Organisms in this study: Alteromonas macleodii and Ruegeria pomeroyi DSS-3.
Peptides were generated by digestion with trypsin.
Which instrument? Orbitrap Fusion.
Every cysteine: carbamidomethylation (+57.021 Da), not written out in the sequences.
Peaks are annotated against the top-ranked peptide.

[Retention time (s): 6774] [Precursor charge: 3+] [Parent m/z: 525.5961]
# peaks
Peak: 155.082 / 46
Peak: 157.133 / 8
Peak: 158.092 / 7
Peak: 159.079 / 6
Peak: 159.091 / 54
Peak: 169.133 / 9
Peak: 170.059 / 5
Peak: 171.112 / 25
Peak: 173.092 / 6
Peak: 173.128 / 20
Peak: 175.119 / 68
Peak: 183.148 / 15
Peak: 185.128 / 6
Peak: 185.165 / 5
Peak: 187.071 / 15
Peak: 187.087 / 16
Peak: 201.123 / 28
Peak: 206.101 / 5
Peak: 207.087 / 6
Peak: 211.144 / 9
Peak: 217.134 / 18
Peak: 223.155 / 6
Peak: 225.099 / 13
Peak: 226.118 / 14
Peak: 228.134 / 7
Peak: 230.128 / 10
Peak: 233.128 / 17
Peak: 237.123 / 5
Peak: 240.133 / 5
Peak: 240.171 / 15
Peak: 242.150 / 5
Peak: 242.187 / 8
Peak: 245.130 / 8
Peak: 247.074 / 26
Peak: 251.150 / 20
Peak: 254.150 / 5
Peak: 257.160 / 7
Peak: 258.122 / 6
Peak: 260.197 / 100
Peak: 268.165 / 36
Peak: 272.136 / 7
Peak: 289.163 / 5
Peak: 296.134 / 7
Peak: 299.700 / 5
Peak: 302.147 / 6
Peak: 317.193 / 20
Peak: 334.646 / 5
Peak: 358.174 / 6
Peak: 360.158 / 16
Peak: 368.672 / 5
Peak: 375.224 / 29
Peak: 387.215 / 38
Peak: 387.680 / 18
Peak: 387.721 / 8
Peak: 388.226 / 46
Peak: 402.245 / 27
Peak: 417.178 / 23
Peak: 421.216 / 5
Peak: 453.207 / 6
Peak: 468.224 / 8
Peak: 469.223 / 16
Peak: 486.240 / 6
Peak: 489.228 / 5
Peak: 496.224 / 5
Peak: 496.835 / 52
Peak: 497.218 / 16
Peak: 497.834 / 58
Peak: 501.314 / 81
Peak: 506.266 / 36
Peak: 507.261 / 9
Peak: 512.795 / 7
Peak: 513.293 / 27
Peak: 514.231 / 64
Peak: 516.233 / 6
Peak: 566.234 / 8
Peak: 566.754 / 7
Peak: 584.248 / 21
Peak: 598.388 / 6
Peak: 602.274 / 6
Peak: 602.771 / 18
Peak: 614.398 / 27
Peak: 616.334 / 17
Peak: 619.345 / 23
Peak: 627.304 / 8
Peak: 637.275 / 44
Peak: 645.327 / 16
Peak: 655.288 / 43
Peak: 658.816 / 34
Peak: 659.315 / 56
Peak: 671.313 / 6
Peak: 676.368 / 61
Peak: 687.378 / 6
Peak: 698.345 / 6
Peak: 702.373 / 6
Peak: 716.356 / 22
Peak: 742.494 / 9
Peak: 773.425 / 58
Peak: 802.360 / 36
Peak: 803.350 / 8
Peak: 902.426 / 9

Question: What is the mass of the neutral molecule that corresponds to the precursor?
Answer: Take the m/z, subtract 1.00728, multiply what remains by 3, and you get 1573.766 Da.

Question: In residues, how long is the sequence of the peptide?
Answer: Number of residues: 14.

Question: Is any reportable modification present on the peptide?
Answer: No, none.

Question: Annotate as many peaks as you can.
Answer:
242.187: y2-H2O
247.074: b2
260.197: y2
296.134: internal-HSA
302.147: internal-FPG
360.158: b3
375.224: y3
387.215: y7(2+)
417.178: internal-GIMD
453.207: internal-DLHS
469.223: a4
497.218: b4
506.266: y4
514.231: internal-PGIMD
566.234: b5-H2O
584.248: b5
619.345: y5
637.275: b6-H2O
655.288: b6
676.368: y6
773.425: y7
802.360: b7

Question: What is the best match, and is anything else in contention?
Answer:
  MDLHSAFPGIMDLK, 0.99
Probably co-isolated: GLPPYSSLAADLAAAR, 3+, precursor 524.95. Ions: b2 171.112, y1 175.119, b3 268.165, y3 317.193, y5 501.314, y7 687.378